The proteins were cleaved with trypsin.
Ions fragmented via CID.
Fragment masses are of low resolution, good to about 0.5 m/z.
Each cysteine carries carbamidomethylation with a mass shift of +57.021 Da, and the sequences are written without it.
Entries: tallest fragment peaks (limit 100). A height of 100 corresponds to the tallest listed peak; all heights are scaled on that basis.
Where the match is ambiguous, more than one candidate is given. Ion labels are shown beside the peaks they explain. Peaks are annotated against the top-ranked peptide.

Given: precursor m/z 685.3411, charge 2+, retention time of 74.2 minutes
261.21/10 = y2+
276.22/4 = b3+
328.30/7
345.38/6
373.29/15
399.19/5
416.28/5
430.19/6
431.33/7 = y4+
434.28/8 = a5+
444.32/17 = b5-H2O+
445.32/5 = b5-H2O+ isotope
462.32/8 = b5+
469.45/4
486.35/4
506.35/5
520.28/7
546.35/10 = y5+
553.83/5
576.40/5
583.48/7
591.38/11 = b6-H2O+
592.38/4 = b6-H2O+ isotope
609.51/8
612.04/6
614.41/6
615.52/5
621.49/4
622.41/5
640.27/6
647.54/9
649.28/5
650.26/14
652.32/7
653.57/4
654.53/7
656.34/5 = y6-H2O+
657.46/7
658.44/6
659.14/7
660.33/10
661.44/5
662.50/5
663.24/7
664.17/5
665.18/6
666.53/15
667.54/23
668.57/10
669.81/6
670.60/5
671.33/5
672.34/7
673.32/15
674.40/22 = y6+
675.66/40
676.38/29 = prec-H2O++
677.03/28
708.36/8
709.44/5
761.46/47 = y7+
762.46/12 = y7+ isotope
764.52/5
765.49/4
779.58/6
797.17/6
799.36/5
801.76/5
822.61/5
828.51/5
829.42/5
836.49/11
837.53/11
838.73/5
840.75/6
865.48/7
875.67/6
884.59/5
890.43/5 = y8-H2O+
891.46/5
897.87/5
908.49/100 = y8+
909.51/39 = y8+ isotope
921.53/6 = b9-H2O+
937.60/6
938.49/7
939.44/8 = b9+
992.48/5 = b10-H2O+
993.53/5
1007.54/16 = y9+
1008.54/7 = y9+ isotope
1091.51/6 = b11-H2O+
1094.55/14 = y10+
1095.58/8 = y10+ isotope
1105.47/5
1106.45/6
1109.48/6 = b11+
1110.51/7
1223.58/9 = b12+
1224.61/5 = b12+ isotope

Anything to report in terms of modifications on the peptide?
The answer is no.

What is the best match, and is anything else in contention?
FGASVFSQDAVNK (firm)

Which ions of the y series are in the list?
y2, y4, y5, y6, y7, y8, y9 and y10.

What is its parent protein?
Novel STAND NTPase 3 domain-containing protein (CGI_10000687, K1PVV3), residues 205 to 217.

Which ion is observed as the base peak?
mz=908.49; ion=y8+; description=the last 8 residues (FSQDAVNK), charge 1+